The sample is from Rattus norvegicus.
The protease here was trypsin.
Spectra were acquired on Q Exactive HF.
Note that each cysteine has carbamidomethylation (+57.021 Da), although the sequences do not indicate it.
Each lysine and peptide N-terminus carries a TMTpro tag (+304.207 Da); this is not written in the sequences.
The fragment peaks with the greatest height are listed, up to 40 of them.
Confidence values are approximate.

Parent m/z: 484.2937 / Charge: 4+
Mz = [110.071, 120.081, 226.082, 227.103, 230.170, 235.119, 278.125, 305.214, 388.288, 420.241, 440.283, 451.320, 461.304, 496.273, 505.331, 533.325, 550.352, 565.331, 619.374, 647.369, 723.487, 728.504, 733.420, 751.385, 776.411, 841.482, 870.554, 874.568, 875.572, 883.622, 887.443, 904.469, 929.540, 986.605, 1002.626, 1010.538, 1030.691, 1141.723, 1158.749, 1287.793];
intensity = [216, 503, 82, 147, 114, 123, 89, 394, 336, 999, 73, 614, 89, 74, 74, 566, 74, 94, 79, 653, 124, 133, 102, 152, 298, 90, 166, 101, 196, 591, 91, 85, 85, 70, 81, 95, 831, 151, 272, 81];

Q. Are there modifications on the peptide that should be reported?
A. No, nothing to report.

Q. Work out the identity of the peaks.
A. 420.241: b1, 1030.691: y3, 647.369: b3, 451.320: y1, 883.622: y2, 533.325: b2, 120.081: immonium F, 305.214: whole tag, 776.411: b4, 1158.749: y4, 1141.723: y4-17, 733.420: b7-18(2+), 887.443: b5-17, 904.469: b5, 1287.793: y5, 619.374: a3, 505.331: a2

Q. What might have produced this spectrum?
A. DLNEQFKK 99%

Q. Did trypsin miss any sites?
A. Missed cleavages: 1; C-terminal to K7.

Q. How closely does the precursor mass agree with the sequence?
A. Calculation gives m/z 484.2936, hence an error of +0.1 ppm.

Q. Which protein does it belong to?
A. Cullin-1 (Cul1, A0A8I5Y0H0), residues 516 to 523.

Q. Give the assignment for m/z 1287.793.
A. The peak at m/z 1287.793 is assigned to y5, which represents the last 5 residues (EQFKK), charge 1+.